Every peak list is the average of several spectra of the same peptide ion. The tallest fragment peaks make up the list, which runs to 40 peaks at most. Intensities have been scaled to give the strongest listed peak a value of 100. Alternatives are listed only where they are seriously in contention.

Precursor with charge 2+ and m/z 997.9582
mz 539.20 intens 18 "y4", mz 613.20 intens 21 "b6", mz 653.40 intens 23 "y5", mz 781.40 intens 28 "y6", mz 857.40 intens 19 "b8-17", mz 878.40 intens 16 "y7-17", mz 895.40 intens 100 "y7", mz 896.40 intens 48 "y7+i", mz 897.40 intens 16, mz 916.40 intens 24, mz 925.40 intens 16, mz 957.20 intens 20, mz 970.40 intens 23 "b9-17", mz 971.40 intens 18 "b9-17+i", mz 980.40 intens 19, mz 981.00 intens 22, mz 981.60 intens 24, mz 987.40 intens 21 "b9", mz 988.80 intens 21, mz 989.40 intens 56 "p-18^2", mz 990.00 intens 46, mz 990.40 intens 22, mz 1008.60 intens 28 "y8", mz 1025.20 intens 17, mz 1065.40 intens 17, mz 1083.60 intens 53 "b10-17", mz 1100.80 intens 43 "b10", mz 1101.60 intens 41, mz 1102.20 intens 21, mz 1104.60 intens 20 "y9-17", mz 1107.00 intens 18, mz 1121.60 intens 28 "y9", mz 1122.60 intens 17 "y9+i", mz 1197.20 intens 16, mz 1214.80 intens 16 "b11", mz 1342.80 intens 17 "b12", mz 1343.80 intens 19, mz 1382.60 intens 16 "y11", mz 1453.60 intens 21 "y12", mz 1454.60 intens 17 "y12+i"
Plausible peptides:
1) NENLAANFLLNQNFEDE (firm, 99%)
Elemental formula: C86H127N23O32 | Share of listed intensity explained: 64%

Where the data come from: The sample was taken from Danio rerio. Dissociation method: CID. Fragment tolerance: 0.5 m/z.